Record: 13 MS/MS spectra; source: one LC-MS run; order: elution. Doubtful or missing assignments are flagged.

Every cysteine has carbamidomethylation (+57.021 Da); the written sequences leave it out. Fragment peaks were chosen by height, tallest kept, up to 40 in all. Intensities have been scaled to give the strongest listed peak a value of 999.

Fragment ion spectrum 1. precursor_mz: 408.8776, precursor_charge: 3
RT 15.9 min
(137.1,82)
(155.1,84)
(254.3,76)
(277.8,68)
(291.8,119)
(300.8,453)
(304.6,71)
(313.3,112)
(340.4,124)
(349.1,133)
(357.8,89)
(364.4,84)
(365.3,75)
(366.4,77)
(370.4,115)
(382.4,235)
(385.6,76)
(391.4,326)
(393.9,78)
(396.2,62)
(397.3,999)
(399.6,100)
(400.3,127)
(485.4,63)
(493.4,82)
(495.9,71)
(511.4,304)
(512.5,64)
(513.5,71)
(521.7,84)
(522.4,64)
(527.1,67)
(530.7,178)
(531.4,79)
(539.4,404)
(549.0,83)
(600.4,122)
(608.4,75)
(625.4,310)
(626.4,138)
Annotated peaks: {"y1 +K(+8.01)": 155.1, "y2 +V": 254.3, "y3 +Q": 382.4, "y4 +E": 511.4, "y5 +N": 625.4, "y5++": 313.3, "y9++": 539.4, "b4": 485.4, "b5 +D": 600.4, "b5++": 300.8, "b6++ +N": 357.8, "y1-H2O": 137.1, "y3-H2O": 364.4, "y4-H2O": 493.4, "y5-NH3": 608.4, "b5-H2O++": 291.8, "a3": 370.4, "y4 13C": 512.5, "y5 13C": 626.4}
Best candidate: FK(+8.01)NSDNEQVK(+8.01) [99%]
Mods: a heavy SILAC label on K2 and a heavy SILAC label on K10

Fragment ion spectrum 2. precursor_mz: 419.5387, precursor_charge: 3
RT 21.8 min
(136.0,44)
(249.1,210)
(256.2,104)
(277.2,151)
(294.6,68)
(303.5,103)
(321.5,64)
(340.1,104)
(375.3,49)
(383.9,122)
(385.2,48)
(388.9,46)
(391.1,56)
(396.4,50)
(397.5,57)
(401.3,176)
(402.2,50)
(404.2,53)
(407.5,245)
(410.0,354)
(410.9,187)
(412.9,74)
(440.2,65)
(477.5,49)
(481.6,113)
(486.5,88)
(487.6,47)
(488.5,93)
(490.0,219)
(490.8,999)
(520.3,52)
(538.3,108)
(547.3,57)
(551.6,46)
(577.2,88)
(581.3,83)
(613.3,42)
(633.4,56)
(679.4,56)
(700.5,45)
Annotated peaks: {"y3 +GQK(+8.01)": 340.1, "y5++ +EH": 303.5, "y8++ +GTD": 440.2, "y9++ +T": 490.8, "y10++ +L": 547.3, "b2 +YL": 277.2, "y10-H2O++": 538.3, "a2": 249.1}
Best candidate: YLTGTDEHGQK(+8.01) [99%]
Mods: a heavy SILAC label on K11

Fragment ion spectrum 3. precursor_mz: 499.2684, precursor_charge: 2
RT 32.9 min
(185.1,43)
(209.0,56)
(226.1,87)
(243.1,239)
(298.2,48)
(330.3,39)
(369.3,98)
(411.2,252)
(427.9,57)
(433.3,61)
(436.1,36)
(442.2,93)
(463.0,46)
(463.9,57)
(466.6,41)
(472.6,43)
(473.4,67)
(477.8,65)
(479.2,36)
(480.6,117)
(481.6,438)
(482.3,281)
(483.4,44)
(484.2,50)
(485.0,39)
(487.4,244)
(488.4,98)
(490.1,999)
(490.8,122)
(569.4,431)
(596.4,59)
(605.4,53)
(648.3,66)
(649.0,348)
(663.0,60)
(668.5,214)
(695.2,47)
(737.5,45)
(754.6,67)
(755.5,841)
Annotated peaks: {"y1 +R(+10.01)": 185.1, "y2 +I": 298.2, "y3 +A": 369.3, "y5 +AE": 569.4, "y6 +V": 668.5, "y7 +S": 755.5, "y8++ +Q": 442.2, "b2 +NQ": 243.1, "b3 +S": 330.3, "y7-H2O": 737.5, "b2-NH3": 226.1, "b4-H2O": 411.2, "b5-H2O": 482.3, "parent-H2O++": 490.1}
Best candidate: NQSVAEAIR(+10.01) [99%]
Mods: a heavy SILAC label on R9

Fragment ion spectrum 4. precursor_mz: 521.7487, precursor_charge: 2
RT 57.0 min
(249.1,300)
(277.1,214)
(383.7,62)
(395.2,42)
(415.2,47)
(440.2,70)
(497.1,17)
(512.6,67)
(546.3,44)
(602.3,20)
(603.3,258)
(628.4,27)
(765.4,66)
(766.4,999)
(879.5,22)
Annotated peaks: {"y3 +TER(+10.01)": 415.2, "y4 +M": 546.3, "y5 +G": 603.3, "y6 +Y": 766.4, "y6++": 383.7, "y7 +L": 879.5, "b2 +YL": 277.1, "b4 +YG": 497.1, "b5 +M": 628.4, "a2": 249.1, "parent-H2O++": 512.6}
Best candidate: YLYGMTER(+10.01) [99%]
Mods: a heavy SILAC label on R8

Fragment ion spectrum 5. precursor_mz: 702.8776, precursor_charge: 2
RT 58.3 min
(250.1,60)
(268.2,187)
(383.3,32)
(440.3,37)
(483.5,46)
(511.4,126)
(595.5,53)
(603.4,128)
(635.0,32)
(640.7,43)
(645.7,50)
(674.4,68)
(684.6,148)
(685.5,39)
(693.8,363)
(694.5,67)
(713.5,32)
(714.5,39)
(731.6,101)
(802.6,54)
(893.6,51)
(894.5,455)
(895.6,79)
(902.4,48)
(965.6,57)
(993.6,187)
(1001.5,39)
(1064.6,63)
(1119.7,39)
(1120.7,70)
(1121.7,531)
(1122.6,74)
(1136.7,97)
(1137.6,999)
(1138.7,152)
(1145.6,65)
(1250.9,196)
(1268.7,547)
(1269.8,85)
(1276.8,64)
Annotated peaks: {"y2 +IK(+8.01)": 268.2, "y3 +D": 383.3, "y4 +G": 440.3, "y5 +Y": 603.4, "y6 +Q": 731.6, "y7 +Y": 894.5, "y8 +V": 993.6, "y9 +A": 1064.6, "y10 +G": 1121.7, "y11 +F": 1268.7, "y11++": 635.0, "b5": 511.4, "b6 +Y": 674.4, "b7 +Q": 802.6, "b8 +Y": 965.6, "b10 +GD": 1137.6, "y6-H2O": 713.5, "y6-NH3": 714.5, "b10-H2O": 1119.7, "b10-NH3": 1120.7, "parent-H2O++": 693.8, "y7 13C": 895.6, "y10 13C": 1122.6, "b10 13C": 1138.7, "y11 13C": 1269.8}
Best candidate: K(+8.01)FGAVYQYGDIK(+8.01) [99%]
Mods: a heavy SILAC label on K1 and a heavy SILAC label on K12

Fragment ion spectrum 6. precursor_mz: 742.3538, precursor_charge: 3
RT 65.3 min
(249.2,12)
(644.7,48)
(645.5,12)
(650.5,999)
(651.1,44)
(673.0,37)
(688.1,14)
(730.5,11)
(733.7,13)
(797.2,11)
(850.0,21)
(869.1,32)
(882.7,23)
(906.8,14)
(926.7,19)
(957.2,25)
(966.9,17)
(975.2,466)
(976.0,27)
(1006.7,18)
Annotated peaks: {"y15++": 869.1, "y17++ +PD": 975.2, "y17+++": 650.5}
Best candidate: YLPDGSDNPDFNPNK(+8.01)PQYK(+8.01) [60%]; or another sequence or form [40%]

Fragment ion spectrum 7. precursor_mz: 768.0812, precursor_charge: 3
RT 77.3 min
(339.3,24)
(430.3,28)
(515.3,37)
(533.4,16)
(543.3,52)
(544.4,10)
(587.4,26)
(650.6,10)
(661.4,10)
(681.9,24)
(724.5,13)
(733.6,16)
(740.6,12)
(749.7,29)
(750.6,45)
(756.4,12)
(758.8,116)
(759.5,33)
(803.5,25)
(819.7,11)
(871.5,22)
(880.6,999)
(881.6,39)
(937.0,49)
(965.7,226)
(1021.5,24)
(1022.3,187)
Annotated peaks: {"y4": 533.4, "y14++": 803.5, "y16++ +PG": 880.6, "y16+++": 587.4, "y17++ +L": 937.0, "y18++ +G": 965.7, "y19++ +I": 1022.3, "y19+++": 681.9, "b4": 430.3, "b5 +L": 543.3, "y16-H2O++": 871.5, "b5 13C": 544.4}
Best candidate: CVIGLPGGCPLGPR(+10.01)PIDQHIK(+8.01) [90%]
Mods: a heavy SILAC label on R14 and a heavy SILAC label on K21

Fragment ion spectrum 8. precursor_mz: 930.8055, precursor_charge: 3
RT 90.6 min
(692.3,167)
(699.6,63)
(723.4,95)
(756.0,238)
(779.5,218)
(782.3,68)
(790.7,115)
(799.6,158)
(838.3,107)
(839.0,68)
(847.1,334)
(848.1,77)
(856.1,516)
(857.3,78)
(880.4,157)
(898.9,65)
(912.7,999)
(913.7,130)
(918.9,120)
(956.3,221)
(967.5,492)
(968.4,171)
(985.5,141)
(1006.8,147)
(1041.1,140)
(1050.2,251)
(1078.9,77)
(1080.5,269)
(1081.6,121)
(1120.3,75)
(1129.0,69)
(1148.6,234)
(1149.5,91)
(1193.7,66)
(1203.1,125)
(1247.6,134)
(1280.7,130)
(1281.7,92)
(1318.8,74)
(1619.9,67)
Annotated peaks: {"y6": 692.3, "y7 +S": 779.5, "y8 +T": 880.4, "y9 +S": 967.5, "y10 +I": 1080.5, "y11 +L": 1193.7, "y12 +S": 1280.7, "b12++": 699.6, "b13++ +I": 756.0, "b14++ +S": 799.6, "b15++ +L": 856.1, "b16++ +I": 912.7, "b17++ +S": 956.3, "b18++ +T": 1006.8, "b19++ +S": 1050.2, "b20++ +G": 1078.9, "b21++ +T": 1129.0, "b22++ +F": 1203.1, "b15-H2O++": 847.1, "b19-H2O++": 1041.1, "b21-H2O++": 1120.3, "y9 13C": 968.4, "y10 13C": 1081.6, "y12 13C": 1281.7}
Best candidate: SK(+8.01)LHLNDLHDSEISLISTSGTFSDR(+10.01) [90%]
Mods: a heavy SILAC label on K2 and a heavy SILAC label on R25

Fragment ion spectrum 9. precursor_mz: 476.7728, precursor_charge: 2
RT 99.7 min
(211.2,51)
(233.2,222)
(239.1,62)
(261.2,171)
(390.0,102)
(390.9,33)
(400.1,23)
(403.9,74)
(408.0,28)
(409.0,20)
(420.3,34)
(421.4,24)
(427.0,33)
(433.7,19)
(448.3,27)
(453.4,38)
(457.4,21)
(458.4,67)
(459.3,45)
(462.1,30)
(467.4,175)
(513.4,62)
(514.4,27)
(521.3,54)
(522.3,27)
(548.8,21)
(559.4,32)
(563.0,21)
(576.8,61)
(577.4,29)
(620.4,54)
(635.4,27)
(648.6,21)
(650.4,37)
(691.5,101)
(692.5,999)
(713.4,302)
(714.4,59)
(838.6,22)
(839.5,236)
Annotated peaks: {"y5": 635.4, "y6 +G": 692.5, "y7 +F": 839.5, "y7++": 420.3, "b2 +IF": 261.2, "a2": 233.2, "parent-H2O++": 467.4}
Best candidate: IFGYFGLK(+8.01) [40%]; or another sequence or form [60%]

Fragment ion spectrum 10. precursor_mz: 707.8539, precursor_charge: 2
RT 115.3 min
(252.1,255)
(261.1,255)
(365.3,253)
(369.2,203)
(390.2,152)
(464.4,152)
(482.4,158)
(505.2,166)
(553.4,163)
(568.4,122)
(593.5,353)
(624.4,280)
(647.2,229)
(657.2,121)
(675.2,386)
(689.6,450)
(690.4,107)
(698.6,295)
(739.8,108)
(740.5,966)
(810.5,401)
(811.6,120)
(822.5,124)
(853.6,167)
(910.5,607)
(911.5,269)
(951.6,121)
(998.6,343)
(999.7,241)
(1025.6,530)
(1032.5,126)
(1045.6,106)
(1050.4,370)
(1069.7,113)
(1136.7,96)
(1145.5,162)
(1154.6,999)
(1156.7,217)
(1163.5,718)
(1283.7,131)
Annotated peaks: {"y2 +PK(+8.01)": 252.1, "y3 +L": 365.3, "y4 +V": 464.4, "y5 +E": 593.5, "y6 +F": 740.5, "y7 +L": 853.6, "y8 +G": 910.5, "y9 +D": 1025.6, "y10 +E": 1154.6, "y11 +E": 1283.7, "b2 +ME": 261.1, "b3 +E": 390.2, "b4 +D": 505.2, "b6 +GL": 675.2, "b7 +F": 822.5, "b9 +EV": 1050.4, "b10 +L": 1163.5, "y10-H2O": 1136.7, "b6-H2O": 657.2, "b9-H2O": 1032.5, "b10-H2O": 1145.5, "y8 13C": 911.5}
Best candidate: MEEDGLFEVLPK(+8.01) [99%]
Mods: a heavy SILAC label on K12

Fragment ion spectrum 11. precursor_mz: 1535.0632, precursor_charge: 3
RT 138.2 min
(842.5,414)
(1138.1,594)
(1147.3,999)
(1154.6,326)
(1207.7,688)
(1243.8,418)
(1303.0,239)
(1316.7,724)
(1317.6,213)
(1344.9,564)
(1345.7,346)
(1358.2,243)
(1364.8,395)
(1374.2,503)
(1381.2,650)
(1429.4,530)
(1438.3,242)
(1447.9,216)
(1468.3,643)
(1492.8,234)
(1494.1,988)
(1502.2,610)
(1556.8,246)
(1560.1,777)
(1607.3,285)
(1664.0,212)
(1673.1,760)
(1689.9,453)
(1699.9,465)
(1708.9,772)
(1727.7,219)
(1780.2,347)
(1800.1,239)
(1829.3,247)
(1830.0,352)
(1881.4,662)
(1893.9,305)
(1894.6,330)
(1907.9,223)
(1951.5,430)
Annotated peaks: {"y7": 842.5, "y10 +YSD": 1207.7, "y11 +H": 1344.9, "y13 +IV": 1556.8, "y20++": 1147.3, "y23++ +PEL": 1316.7, "y25++ +EN": 1438.3, "y26++ +Q": 1502.2, "y27++ +D": 1560.1, "y29++ +LL": 1673.1, "y32++ +IEA": 1829.3, "y33++ +E": 1893.9, "y38+++": 1468.3, "b15": 1727.7, "b31++": 1780.2, "y28-H2O++": 1607.3, "y29-H2O++": 1664.0, "y11 13C": 1345.7}
Best candidate: LSDEQENEIEALLDQENPELPRPVGN(+0.98)DIVHYSDYFEGAQK with an M+1 precursor [55%]; or another sequence or form [45%]

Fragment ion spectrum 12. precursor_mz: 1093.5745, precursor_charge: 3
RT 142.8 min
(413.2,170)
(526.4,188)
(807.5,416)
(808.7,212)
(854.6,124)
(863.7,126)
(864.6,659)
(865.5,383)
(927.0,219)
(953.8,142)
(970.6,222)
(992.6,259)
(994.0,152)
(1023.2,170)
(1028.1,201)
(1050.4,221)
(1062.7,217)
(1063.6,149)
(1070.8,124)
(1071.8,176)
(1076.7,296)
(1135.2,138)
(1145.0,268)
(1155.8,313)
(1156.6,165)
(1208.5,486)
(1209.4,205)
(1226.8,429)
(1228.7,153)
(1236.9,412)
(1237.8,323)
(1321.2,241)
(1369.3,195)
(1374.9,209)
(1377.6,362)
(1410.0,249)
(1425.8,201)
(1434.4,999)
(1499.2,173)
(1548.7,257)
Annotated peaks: {"y3 +EVR(+10.01)": 413.2, "y4 +I": 526.4, "y7 +PAL": 807.5, "y8 +G": 864.6, "y9 +Q": 992.6, "y10 +Y": 1155.8, "y11 +A": 1226.8, "b17++": 953.8, "b19++ +FA": 1062.7, "b21++ +YQ": 1208.5, "b22++ +G": 1236.9, "b25++ +PAL": 1377.6, "y16-H2O++": 863.7, "b20-H2O++": 1135.2, "y7 13C": 808.7, "y8 13C": 865.5, "y10 13C": 1156.6}
Best candidate: GFLIDK(+8.01)PEQLEEQLDAAFAYQGPALIEVR(+10.01) [90%]
Mods: a heavy SILAC label on K6 and a heavy SILAC label on R29

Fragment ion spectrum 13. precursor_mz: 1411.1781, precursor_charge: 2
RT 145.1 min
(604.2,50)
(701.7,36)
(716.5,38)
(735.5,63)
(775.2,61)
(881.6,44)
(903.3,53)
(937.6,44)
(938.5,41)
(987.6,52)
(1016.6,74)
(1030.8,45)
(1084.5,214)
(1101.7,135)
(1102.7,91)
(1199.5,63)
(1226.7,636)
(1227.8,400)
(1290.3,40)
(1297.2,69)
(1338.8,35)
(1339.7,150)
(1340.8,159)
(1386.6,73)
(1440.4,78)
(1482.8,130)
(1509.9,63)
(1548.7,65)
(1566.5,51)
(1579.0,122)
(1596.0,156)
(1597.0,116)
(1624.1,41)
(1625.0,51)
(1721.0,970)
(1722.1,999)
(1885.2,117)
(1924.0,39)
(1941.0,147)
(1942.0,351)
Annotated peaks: {"y8": 1016.6, "y10 +PL": 1226.7, "y11 +L": 1339.7, "y13 +AV": 1509.9, "y15 +GG": 1624.1, "y16 +P": 1721.0, "y18 +GY": 1941.0, "b7": 881.6, "b9 +GY": 1101.7, "b14": 1482.8, "b15 +L": 1596.0, "y14-H2O": 1548.7, "y14-H2O++": 775.2, "y18-NH3": 1924.0, "b5-NH3": 604.2, "b6-H2O": 716.5, "b9-NH3": 1084.5, "b15-NH3": 1579.0, "b9 13C": 1102.7, "y10 13C": 1227.8, "b15 13C": 1597.0, "y15 13C": 1625.0, "y16 13C": 1722.1}
Best candidate: ENVDYLFGYPGGAVLPLYDTFYDGK(+8.01) [90%]
Mods: a heavy SILAC label on K25

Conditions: Origin (species): Staphylococcus aureus subsp. aureus str. Newman. The protein sample was treated with trypsin for digestion. The peptide ions were fragmented by CID. Low-resolution MS/MS; allow 0.5 m/z on fragment masses.